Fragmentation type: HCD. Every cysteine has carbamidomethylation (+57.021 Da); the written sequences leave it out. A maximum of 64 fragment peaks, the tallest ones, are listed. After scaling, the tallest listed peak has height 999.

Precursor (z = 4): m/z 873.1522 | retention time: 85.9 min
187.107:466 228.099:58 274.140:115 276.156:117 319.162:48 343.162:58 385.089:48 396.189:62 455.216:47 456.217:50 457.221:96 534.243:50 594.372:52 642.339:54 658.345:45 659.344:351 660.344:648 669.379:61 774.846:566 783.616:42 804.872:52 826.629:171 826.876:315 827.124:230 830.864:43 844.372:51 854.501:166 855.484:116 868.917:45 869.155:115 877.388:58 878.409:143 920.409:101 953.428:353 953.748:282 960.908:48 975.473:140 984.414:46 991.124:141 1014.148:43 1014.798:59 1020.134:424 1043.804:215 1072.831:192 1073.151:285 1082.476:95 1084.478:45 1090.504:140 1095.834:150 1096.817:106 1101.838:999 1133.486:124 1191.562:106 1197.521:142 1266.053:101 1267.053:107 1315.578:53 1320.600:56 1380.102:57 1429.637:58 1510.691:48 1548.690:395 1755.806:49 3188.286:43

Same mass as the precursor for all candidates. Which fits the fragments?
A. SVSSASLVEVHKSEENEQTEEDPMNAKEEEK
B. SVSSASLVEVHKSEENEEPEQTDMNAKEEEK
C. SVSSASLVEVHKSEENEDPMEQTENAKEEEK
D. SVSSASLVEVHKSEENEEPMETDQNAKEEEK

SVSSASLVEVHKSEENEEPMETDQNAKEEEK, listed as D. Matches (b and y ions) = 20 for A, 22 for B, 20 for C and 26 for D.

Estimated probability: 0.99
Ions assigned:
| m/z | ion |
|---|---|
| 187.107 | b2 |
| 274.140 | b3 |
| 276.156 | y2 |
| 343.162 | b4-H2O |
| 534.243 | y4 |
| 774.846 | y13^2 |
| 804.872 | y28^4 |
| 826.629 | y29^4 |
| 826.876 | y29^4 isotope |
| 827.124 | y29^4 2nd isotope |
| 830.864 | y14-NH3^2 |
| 844.372 | y21^3 |
| 877.388 | y22^3 |
| 920.409 | y23^3 |
| 953.428 | y24^3 |
| 960.908 | y16^2 |
| 975.473 | y8 |
| 991.124 | y25^3 |
| 1020.134 | y26^3 |
| 1043.804 | y27^3 |
| 1072.831 | y28^3 |
| 1090.504 | y9 |
| 1101.838 | y29^3 |
| 1133.486 | y19^2 |
| 1191.562 | y10 |
| 1197.521 | y20^2 |
| 1266.053 | y21^2 |
| 1315.578 | y22^2 |
| 1320.600 | y11 |
| 1380.102 | y23^2 |
| 1429.637 | y24^2 |
| 1548.690 | y13 |